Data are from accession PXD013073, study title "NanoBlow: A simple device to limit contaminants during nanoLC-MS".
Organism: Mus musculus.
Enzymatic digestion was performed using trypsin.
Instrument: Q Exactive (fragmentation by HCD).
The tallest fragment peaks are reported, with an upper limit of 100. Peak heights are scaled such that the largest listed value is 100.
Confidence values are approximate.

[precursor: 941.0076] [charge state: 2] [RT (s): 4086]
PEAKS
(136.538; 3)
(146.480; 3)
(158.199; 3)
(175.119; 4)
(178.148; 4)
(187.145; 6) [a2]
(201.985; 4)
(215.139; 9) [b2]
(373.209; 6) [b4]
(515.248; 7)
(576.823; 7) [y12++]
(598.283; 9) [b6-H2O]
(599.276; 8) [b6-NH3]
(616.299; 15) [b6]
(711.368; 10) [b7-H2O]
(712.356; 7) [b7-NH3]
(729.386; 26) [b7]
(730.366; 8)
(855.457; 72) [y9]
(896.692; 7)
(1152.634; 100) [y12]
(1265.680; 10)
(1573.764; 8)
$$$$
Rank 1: TLASENIPSLPPGGELASK
Certainty: fairly confident
Mods: none
Chemical formula: C82H137N21O29
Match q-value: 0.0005
Source protein: Protein phosphatase 1A (Ppm1a, P49443)
Observed mass: 1880.001 Da
Order taken from the database: T1-L2, A3-S4, E5-N6, P8-L10, P11-K19